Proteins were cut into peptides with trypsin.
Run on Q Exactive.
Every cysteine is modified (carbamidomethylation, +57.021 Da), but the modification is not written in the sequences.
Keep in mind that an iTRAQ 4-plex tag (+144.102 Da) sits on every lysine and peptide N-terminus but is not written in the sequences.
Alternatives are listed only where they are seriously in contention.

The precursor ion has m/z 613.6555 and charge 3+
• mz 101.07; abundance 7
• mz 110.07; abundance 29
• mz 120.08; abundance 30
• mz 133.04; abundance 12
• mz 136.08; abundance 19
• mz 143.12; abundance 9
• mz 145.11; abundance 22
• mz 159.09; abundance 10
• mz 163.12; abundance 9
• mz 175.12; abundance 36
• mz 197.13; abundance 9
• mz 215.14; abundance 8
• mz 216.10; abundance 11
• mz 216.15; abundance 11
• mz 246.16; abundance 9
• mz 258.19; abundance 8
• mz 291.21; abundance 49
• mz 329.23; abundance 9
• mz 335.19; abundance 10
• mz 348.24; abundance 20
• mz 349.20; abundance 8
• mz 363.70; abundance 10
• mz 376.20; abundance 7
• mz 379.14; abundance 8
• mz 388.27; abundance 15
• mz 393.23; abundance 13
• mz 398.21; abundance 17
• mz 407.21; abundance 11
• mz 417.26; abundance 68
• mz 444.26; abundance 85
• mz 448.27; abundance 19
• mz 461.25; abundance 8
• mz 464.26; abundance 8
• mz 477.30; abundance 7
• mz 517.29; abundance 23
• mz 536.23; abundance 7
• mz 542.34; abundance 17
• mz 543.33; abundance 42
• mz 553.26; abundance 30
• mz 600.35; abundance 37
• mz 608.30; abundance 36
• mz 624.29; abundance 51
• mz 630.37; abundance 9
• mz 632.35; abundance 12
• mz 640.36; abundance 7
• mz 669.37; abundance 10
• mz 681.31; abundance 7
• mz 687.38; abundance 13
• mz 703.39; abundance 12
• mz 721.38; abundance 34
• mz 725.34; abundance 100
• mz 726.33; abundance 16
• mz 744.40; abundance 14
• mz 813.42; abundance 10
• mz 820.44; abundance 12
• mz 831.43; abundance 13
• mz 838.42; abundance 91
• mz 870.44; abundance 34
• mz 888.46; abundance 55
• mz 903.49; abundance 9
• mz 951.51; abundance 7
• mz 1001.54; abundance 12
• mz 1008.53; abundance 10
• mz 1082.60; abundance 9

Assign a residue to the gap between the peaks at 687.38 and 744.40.
The gap comes to 57.02. The residue that fits is glycine (G), residue mass 57.02.

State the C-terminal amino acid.
It is arginine (R).

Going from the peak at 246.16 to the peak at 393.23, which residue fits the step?
Difference 147.07, in line with phenylalanine (F) (residue mass 147.07).

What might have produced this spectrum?
ALDVGSGSGILTACFAR
Estimated probability: 99%

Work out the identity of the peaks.
120.08: imm F
133.04: imm C(cam)
145.11: tag ion
175.12: y(1)
197.13: int. LT-H2O
215.14: int. LT
216.15: b(1)
246.16: y(2)
329.23: b(2)
376.20: y(3)-NH3
379.14: int. ACF
393.23: y(3)
444.26: b(3)
536.23: y(4)-NH3
543.33: b(4)
553.26: y(4)
600.35: b(5)
624.29: y(5)
669.37: b(6)-H2O
687.38: b(6)
725.34: y(6)
744.40: b(7)
813.42: b(8)-H2O
831.43: b(8)
838.42: y(7)
870.44: b(9)-H2O
888.46: b(9)
951.51: y(8)
1001.54: b(10)
1008.53: y(9)

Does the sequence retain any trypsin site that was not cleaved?
None.

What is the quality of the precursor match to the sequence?
The theoretical m/z is 613.6565, which gives an error of -1.7 ppm.

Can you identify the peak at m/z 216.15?
What appears at m/z 216.15 is b(1), namely the first residue (A), charge 1+.

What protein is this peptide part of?
Protein-L-isoaspartate(D-aspartate) O-methyltransferase (Pcmt1, P23506), residues 82 to 98.